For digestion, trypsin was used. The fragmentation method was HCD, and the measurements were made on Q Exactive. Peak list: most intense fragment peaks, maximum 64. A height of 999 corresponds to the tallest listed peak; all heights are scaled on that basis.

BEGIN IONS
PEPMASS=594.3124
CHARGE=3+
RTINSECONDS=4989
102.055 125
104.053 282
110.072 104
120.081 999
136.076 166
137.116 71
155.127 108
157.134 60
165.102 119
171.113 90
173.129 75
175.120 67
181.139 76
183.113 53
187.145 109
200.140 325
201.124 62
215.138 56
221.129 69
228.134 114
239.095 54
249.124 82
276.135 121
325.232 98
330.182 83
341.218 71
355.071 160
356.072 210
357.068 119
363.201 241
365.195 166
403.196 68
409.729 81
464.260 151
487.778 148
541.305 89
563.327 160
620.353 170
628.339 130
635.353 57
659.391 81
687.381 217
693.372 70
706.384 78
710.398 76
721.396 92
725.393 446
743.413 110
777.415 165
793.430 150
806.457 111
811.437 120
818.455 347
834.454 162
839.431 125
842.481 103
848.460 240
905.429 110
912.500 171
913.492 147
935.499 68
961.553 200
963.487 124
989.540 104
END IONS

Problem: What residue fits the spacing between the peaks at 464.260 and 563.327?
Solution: The interval measures 99.067 and matches valine (V), residue mass 99.068.

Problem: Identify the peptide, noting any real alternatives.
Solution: NLHVVFTMNPSSEGLK[Label:13C(6)15N(2)]
Estimated probability: 99%
Runners-up: none found

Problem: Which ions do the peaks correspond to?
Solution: Imm-F at 120.081, y7 at 725.393, a2 at 200.140, Imm-M at 104.053, y7++ at 363.201, b3 at 365.195, b5 at 563.327, b4 at 464.260, b7-H2O at 793.430, y6 at 628.339, Imm-E at 102.055, y8 at 839.431, b7 at 811.437, b2 at 228.134, y1 at 155.127, Imm-H at 110.072, y3 at 325.232, internal GL at 171.113, y5 at 541.305, internal FT at 249.124, b6 at 710.398, y1-H2O at 137.116, b6-NH3 at 693.372, internal FT-CO at 221.129

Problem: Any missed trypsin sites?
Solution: No missed cleavages.